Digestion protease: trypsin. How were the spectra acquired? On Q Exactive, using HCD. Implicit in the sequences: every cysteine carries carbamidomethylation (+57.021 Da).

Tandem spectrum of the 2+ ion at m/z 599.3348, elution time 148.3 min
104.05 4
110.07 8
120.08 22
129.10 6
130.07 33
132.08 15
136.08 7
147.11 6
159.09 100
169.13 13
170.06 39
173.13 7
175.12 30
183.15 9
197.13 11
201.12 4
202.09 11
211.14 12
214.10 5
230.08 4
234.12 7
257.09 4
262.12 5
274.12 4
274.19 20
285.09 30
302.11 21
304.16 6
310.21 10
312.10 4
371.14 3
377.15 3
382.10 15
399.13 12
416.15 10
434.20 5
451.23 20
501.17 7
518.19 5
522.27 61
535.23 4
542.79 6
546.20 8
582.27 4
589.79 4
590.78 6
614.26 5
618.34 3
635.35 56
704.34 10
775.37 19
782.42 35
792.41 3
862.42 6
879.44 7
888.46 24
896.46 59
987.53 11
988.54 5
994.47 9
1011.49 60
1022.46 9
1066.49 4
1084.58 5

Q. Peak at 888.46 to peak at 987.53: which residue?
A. Observed difference: 99.07. Matching residue: valine (V). Residue mass: 99.07.

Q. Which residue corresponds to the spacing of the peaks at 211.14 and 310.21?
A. Spacing 99.07 -> valine (V), residue mass 99.07.

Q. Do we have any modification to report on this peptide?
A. Negative.

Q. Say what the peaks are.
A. 175.12 is y1 +R, 274.19 is y2 +V, 704.34 is y5 +WED, 775.37 is y6 +A, 888.46 is y7 +L, 987.53 is y8 +V, 1084.58 is y9 +P, 542.79 is y9(2+), 211.14 is b2 +LP, 310.21 is b3 +V, 183.15 is a2, 159.09 is imm. W

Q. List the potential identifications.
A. LPVLAWEDVR (high, 99%)

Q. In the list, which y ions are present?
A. y1, y2, y5, y6, y7, y8 and y9.